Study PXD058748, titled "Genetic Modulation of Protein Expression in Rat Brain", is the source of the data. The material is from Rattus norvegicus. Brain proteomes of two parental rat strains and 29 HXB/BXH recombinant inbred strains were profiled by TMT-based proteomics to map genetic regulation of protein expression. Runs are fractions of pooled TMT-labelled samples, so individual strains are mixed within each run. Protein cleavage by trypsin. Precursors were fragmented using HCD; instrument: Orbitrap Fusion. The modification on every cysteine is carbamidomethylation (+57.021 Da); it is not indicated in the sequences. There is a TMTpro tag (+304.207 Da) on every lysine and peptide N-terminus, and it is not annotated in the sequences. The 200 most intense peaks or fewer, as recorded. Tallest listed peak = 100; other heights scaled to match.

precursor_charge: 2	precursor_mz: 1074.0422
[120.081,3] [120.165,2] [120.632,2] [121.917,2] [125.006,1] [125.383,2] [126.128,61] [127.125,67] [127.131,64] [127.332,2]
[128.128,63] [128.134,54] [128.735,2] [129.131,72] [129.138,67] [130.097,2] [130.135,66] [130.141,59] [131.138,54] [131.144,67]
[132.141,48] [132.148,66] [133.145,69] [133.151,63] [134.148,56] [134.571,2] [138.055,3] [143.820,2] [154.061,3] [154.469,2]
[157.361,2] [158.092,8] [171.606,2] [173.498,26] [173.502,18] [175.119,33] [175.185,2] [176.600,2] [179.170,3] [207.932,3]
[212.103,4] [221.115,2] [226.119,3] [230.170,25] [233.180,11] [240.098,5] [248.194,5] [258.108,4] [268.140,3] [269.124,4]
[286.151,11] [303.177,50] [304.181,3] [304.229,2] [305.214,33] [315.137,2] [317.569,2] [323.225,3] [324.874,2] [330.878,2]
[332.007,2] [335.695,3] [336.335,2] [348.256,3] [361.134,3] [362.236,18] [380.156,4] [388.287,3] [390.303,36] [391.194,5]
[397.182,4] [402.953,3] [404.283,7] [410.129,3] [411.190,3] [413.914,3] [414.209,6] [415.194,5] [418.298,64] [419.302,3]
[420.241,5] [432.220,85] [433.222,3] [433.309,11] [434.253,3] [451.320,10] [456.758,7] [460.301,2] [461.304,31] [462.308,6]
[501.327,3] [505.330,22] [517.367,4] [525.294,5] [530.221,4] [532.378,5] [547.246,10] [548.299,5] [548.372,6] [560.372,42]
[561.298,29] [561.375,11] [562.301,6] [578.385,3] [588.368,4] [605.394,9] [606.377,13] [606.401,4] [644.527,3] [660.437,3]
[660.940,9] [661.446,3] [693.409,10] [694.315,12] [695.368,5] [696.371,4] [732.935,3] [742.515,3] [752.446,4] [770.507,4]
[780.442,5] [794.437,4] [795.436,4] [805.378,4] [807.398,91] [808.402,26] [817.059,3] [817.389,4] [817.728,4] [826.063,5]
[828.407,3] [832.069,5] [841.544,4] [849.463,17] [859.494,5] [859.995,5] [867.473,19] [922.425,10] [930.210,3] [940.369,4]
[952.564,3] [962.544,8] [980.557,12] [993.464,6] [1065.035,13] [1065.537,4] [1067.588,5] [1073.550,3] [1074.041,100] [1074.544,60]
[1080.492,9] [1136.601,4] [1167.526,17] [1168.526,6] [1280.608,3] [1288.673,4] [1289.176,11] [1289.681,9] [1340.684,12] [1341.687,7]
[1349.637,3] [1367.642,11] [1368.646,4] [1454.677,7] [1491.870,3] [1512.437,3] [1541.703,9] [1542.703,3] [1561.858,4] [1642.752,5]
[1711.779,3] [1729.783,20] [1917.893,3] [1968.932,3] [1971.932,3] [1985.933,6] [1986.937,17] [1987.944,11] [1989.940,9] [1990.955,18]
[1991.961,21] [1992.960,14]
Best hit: LSTSSSISSADLFDEQR
Confidence in the match: firm, 99%
Mods: only the fixed ones
Formula: C84[13C]7H148N22[15N]2O35
Monoisotopic mass: 2146.0714 Da
Mass error: -0.7 ppm
Intensity explained: 75%
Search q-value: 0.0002
Precursor neutral mass: 2146.070 Da
Peaks accounted for: imm. F = 120.081, reporter ion = 126.128, reporter ion = 127.125, reporter ion = 127.131, reporter ion = 128.128, reporter ion = 128.134, reporter ion = 129.131, reporter ion = 129.138, reporter ion = 130.135, reporter ion = 130.141, reporter ion = 131.138, reporter ion = 131.144, reporter ion = 132.141, reporter ion = 132.148, reporter ion = 133.145, reporter ion = 133.151, reporter ion = 134.148, y1-17 = 158.092, y1 = 175.119, int(EQ-18) = 240.098, int(EQ) = 258.108, y2-17 = 286.151, y2 = 303.177, y2 isotope = 304.181, intact tag = 305.214, int(SSAD) = 361.134, a1 = 390.303, y3-18 = 414.209, y3-17 = 415.194, b1 = 418.298, b1 isotope = 419.302, y3 = 432.220, y3 isotope = 433.222, b2 = 505.330, y4-17 = 530.221, y4 = 547.246, a3 = 578.385, b3-18 = 588.368, b3 = 606.377, b4 = 693.409, y5 = 694.315, a5 = 752.446, b5 = 780.442, y6 = 807.398, y6 isotope = 808.402, b6-18 = 849.463, b6 = 867.473, y7 = 922.425, a7 = 952.564, b7-18 = 962.544, b7 = 980.557, y8 = 993.464, parent-18^2 = 1065.035, parent-18^2 isotope = 1065.537, b8 = 1067.588, parent^2 = 1074.041, parent^2 isotope = 1074.544, y9 = 1080.492, b9-18 = 1136.601, y10 = 1167.526, y10 isotope = 1168.526, y11 = 1280.608, b11 = 1340.684, b11 isotope = 1341.687, y12-18 = 1349.637, y12 = 1367.642, y12 isotope = 1368.646, y13 = 1454.677, y14 = 1541.703, y14 isotope = 1542.703, y15 = 1642.752, y16-18 = 1711.779, y16 = 1729.783